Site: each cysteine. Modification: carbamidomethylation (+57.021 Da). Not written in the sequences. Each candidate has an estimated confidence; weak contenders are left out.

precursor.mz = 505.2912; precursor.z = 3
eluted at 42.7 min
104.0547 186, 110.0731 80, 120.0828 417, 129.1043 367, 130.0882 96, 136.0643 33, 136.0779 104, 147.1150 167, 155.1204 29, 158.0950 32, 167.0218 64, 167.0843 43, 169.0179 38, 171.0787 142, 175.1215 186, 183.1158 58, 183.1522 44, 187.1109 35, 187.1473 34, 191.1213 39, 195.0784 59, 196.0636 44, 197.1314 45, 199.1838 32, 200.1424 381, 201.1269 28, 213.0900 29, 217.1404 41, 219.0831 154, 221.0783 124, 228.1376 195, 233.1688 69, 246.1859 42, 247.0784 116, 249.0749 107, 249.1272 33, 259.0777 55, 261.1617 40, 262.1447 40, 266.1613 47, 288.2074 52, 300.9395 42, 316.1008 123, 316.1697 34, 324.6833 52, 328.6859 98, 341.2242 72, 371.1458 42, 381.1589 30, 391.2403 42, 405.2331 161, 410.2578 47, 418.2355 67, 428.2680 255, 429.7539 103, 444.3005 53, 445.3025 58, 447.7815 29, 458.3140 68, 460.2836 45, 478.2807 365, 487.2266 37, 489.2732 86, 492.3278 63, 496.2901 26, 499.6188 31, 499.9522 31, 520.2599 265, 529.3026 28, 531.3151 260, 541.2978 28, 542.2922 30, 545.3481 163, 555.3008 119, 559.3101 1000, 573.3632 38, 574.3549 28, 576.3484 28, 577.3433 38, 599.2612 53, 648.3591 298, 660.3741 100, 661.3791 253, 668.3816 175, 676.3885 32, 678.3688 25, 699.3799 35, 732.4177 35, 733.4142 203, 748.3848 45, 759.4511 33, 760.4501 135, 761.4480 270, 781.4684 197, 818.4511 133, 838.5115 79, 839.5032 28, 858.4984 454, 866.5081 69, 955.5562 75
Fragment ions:
mz,ion
175.12,y_1
405.23,y_3
520.26,y_4
648.36,y_5
324.68,y_5^2
761.45,y_6
858.50,y_7
429.75,y_7^2
955.56,y_8
478.28,y_8^2
428.27,b_4
559.31,b_5
328.69,b_6^2
866.51,b_8
158.10,y_1-NH3
316.17,y_5-NH3^2
410.26,b_4-H2O
541.30,b_5-H2O
531.32,a_5
838.51,a_8
499.62,parent-NH3^3
104.05,immonium M
499.95,parent-NH3^3+i
Leading candidate: RIASMPPLKDVMR
P(correct): 99%
Other contenders: nothing close
Modified residues: none | Formula: C65H116N20O17S2 | Calculated monoisotopic mass: 1512.8269 Da | Intensity explained: 41% | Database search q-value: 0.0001 | Neutral mass: 1512.852 Da
Probably mixed in: EM(ox)GMSGLLR (2+), giving y_2 288.21, y_4 458.31, y_5 545.35, y_6 676.39, y_7 733.41

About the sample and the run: Experimental condition: material: bacterial cells; medium: meat simulation medium; time: exponential growth phase. The digesting enzyme was trypsin. MS instrument: Q Exactive HF-X | fragmentation: HCD.